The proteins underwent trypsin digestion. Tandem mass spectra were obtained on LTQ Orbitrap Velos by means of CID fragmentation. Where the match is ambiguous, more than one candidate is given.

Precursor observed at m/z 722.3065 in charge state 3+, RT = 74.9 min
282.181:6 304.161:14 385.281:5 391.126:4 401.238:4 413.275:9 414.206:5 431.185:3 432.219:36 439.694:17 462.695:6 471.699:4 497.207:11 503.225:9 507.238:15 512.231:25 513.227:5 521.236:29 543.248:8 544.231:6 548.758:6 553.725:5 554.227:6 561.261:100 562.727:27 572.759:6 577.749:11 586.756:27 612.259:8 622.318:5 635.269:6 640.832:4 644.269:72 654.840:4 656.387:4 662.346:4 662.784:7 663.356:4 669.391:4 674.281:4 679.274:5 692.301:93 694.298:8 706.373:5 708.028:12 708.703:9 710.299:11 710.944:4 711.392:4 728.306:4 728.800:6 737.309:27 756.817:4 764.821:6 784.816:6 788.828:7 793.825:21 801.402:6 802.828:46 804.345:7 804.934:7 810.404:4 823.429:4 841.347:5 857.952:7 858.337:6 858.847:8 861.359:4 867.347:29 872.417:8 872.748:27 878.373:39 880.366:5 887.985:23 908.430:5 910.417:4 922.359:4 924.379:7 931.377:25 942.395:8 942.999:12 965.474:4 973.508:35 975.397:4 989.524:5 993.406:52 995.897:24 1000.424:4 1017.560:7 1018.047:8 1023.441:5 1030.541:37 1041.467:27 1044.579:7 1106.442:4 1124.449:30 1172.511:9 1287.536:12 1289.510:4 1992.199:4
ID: MGEVHEGTTVMDWMEQER, 0.99
Modifications: none | Theoretical neutral mass: 2163.9024 Da | Precursor error: -2.2 ppm | Intensity explained: 68% | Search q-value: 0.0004 | Precursor neutral mass: 2163.898 Da
Assignments:
304.161 → y(2)
414.206 → y(3)-H2O
431.185 → y(6)-NH3 2+
432.219 → y(3)
439.694 → y(6) 2+
462.695 → b(9)-H2O 2+
471.699 → b(9) 2+
497.207 → y(7) 2+
512.231 → b(10)-H2O 2+
521.236 → b(10) 2+
543.248 → y(4)-H2O
544.231 → y(4)-NH3
553.725 → y(8)-H2O 2+
554.227 → y(8)-H2O 2+ isotope
561.261 → y(4)
562.727 → y(8) 2+
577.749 → b(11)-H2O 2+
586.756 → b(11) 2+
612.259 → y(9) 2+
635.269 → b(12)-H2O 2+
644.269 → b(12) 2+
662.784 → y(10) 2+
692.301 → y(5)
728.306 → b(13)-H2O 2+
737.309 → b(13) 2+
793.825 → b(14)-H2O 2+
802.828 → b(14) 2+
841.347 → b(8)
858.337 → b(15)-H2O 2+
861.359 → y(6)-NH3
867.347 → b(15) 2+
878.373 → y(6)
924.379 → b(9)-H2O
931.377 → b(16) 2+
942.395 → b(9)
975.397 → y(7)-H2O
993.406 → y(7)
995.897 → b(17) 2+
1041.467 → b(10)
1106.442 → y(8)-H2O
1124.449 → y(8)
1172.511 → b(11)
1287.536 → b(12)